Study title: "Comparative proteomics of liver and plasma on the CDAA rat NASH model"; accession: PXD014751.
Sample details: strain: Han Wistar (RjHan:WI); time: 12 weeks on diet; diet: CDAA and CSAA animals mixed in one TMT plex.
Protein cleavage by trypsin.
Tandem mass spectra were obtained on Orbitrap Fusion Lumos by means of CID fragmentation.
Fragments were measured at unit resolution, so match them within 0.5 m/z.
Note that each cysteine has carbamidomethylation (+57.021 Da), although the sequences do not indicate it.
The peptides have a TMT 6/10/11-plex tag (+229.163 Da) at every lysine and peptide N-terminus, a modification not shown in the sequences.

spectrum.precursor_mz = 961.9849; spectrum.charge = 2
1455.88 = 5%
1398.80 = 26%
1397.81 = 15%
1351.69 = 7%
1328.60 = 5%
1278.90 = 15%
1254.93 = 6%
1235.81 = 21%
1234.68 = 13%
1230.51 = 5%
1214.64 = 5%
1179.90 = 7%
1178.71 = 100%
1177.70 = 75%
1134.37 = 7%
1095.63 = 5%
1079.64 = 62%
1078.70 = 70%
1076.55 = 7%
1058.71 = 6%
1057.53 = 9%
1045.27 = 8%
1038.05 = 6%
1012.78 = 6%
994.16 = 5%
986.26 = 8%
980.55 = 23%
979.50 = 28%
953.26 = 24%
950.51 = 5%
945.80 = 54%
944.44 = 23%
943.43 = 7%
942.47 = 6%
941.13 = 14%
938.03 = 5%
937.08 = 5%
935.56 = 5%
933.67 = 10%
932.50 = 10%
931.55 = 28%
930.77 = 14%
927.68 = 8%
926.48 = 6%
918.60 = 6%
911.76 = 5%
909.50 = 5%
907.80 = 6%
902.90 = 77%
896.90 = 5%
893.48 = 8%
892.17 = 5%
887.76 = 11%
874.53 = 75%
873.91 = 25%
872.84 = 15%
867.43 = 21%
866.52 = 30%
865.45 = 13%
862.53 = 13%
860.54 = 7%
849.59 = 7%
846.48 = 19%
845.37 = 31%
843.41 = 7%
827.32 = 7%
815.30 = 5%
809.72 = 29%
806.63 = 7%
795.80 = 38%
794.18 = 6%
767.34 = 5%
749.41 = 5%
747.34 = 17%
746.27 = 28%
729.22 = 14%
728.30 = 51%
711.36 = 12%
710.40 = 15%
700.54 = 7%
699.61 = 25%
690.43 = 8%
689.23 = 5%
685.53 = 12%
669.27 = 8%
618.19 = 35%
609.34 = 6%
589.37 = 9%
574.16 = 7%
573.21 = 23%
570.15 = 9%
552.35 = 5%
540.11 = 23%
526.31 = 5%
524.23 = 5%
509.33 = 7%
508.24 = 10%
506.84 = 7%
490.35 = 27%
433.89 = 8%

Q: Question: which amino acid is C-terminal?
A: T (threonine).

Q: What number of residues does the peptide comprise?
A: 16 residues.

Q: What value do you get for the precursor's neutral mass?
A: Computed: 1921.955 Da. Method: (m/z − 1.00728) × 2.

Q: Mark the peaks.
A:
y5 526.31
y6 +Y 689.23
y7 +G 746.27
y8 +V 845.37
y9 +V 944.44
y10 +L 1057.53
b3 +DLD 573.21
b4 +H 710.40
b5 +G 767.34
b6 +V 866.52
b7 +L 979.50
b8 +V 1078.70
b9 +V 1177.70
b9²⁺ 589.37
b10 +G 1234.68
b10²⁺ 618.19
b11 +Y 1397.81
b11²⁺ 699.61
b14²⁺ +GYE 873.91
y5-H2O 508.24
y8-H2O 827.32
y9-H2O 926.48
b5-H2O 749.41
y7-H2O or b12²⁺ 728.30
p-H2O²⁺ 953.26
b3 M+1 574.16
y7 M+1 747.34
y8 M+1 846.48
b6 M+1 867.43
y10 M+1 1058.71

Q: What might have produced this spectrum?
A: DLDHGVLVVGYGYEGT
Reliability: near certain

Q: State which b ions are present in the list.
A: b3, b4, b5, b6, b7, b8, b9, b10, b11 and b14.

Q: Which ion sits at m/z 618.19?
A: m/z 618.19 is due to b10²⁺, that is, the first 10 residues (DLDHGVLVVG), charge 2+.

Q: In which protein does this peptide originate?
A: Procathepsin L (Ctsl, P07154), residues 273 to 288.